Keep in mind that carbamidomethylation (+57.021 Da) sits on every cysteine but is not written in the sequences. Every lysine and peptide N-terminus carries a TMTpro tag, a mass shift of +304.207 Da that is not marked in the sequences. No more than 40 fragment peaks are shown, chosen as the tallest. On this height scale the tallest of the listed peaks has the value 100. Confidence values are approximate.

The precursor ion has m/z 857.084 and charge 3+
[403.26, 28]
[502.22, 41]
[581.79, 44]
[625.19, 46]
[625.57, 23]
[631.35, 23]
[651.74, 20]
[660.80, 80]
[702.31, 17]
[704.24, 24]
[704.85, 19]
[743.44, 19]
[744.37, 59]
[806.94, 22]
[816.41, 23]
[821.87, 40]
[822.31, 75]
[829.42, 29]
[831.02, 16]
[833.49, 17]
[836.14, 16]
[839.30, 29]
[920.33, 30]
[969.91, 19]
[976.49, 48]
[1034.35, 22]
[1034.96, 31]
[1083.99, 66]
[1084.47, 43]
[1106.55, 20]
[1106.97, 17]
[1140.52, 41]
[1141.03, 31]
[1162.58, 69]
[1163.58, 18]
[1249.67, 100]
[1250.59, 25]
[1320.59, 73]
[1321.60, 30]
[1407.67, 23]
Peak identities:
403.26  y3+ +LDR
502.22  y4+ +V
631.35  y5+ +E
702.31  y6+ +A
833.49  y7+ +M
920.33  y8+ +S
1320.59  y12+
660.80  y12++
1407.67  y13+ +S
704.24  y13++
976.49  b7+
1162.58  b8+ +W
581.79  b8++
1249.67  b9+ +S
969.91  b16++
1034.96  b17++ +E
1083.99  b18++ +V
1140.52  b19++ +L
651.74  y12-H2O++
829.42  b6-H2O+
816.41  y7-NH3+ or b13-H2O++
1163.58  b8+ isotope
1250.59  b9+ isotope
1321.60  y12+ isotope
Likeliest peptide: AAGLTEEWSPSSESMAEVLDR
Est. probability: 0.90
Modifications: only the fixed ones; Elemental formula: C103[13C]7H174N26[15N]2O40S; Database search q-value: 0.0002; Neutral mass: 2568.230 Da; Stretches of unproven order: A1-E7, P10-E13, D20-R21

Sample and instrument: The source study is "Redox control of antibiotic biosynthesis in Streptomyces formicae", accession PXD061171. The sample was taken from Streptomyces formicae. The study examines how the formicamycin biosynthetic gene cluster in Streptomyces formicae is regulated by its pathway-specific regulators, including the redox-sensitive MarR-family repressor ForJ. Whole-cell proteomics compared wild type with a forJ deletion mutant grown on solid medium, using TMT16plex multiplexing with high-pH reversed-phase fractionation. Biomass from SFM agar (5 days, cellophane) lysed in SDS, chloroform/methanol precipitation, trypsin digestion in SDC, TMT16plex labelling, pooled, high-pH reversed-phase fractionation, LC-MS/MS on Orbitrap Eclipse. enzyme=trypsin. Spectra were acquired by CID fragmentation; the instrument was Orbitrap Eclipse. The fragment scans are low resolution (about ±0.5 m/z).